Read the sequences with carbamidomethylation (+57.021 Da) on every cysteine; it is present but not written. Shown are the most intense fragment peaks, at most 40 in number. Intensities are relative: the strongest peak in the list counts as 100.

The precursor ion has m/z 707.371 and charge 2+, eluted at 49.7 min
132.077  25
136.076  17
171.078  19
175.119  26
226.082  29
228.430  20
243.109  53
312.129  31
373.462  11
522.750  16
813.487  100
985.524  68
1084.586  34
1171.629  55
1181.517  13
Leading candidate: NQSVGDPTVDLIR (high)
Elemental formula: C59H100N18O22; Calculated monoisotopic mass: 1412.7260 Da; Intensity explained: 77%; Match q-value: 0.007; Protein: Lysosome membrane protein 2 (Scarb2, P27615); Organism: Rattus norvegicus; Stretches of unproven order: N1-Q2, G5-D6, P7-I12
Peak annotations: y7 (813.49), y9 (985.52), y11 (1171.63), b2 (243.11), y10 (1084.59), b3-H2O (312.13), b2-NH3 (226.08), y1 (175.12)

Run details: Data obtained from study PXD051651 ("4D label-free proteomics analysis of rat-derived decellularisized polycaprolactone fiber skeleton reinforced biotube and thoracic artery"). Organism(s): Rattus norvegicus. Protein cleavage by trypsin. Instrument: Orbitrap Fusion, HCD.